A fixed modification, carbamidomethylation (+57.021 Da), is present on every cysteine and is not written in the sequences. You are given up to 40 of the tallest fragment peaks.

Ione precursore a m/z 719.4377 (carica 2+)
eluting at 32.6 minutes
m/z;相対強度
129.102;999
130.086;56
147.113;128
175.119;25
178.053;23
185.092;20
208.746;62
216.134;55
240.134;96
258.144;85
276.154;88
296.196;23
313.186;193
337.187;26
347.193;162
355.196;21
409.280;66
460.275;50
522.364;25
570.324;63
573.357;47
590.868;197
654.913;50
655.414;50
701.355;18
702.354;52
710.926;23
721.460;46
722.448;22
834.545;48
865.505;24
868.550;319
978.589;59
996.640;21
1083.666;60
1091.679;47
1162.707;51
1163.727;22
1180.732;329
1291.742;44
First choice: (+42.01)-SKPSKPVVLIAEK
P(correct): 99%
Other candidates: n/a
Mods: acetylation on the N-terminus
Formula: C66H116N16O19
Theoretical neutral mass: 1436.8603 Da
Bond coverage: 10 of 12
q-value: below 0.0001
Neutral mass: 1436.861 Da
Order not fixed by the main ion series: P6-V8
Peak assignments: y1 (147.113) | y2 (276.154) | y3 (347.193) | y4 (460.275) | y5 (573.357) | y8 (868.550) | y9 (996.640) | y10 (1083.666) | y11 (1180.732) | y11++ (590.868) | y12++ (654.913) | b2 (258.144) | b3 (355.196) | b5 (570.324) | b8 (865.505) | b9 (978.589) | b10 (1091.679) | b11 (1162.707) | b12 (1291.742) | y1-H2O (129.102) | y1-NH3 (130.086) | y6-NH3 (655.414) | b2-H2O (240.134) | b3-H2O (337.187) | prec-NH3++ (710.926) | int PS (185.092) | int SK (216.134) | int PVV (296.196) | int KPS (313.186) | int PVVL (409.280) | int PVVLI (522.364)

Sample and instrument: The sample is from Amycolatopsis mediterranei S699. The sample: material: cells. Peptides were generated by digestion with trypsin. Spectra were acquired on Q Exactive.